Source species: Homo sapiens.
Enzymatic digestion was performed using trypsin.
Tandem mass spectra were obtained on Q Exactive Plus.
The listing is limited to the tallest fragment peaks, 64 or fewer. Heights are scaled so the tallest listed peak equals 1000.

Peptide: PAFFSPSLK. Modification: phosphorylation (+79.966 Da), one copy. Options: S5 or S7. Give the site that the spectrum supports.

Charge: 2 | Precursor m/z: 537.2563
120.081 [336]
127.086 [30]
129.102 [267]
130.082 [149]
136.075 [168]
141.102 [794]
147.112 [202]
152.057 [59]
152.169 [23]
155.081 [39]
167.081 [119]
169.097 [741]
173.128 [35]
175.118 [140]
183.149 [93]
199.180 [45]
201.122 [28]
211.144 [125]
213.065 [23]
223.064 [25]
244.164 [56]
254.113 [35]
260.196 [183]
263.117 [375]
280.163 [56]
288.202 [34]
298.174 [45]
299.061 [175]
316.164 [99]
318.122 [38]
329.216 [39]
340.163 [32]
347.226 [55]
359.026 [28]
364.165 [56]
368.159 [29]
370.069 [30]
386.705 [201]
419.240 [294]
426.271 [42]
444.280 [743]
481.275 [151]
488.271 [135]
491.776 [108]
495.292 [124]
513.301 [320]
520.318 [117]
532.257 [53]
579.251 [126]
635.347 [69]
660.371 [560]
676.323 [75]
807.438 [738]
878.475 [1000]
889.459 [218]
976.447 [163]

Supporting ion data: y(3) at 347.226 and y(4) at 444.280. Fit: S5, not S7. S5 is the site: PAFFS[Phospho]PSLK.

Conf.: high
Ions assigned: 878.475 [y(8)-H3PO4]; 141.102 [a(2)]; 444.280 [y(4)]; 169.097 [b(2)]; 807.438 [y(7)-H3PO4]; 660.371 [y(6)-H3PO4]; 120.081 [imm F]; 513.301 [y(5)-H3PO4]; 129.102 [y(1)-H2O]; 147.112 [y(1)]; 260.196 [y(2)]; 976.447 [y(8)]; 488.271 [prec-H3PO4^2+]; 316.164 [b(3)]; 280.163 [int. PSL-H2O]; 347.226 [y(3)]; 532.257 [b(5)-H3PO4]; 298.174 [int. PSL]; 426.271 [y(4)-H2O]; 329.216 [y(3)-H2O]; 173.128 [int. SL-CO]; 201.122 [int. SL]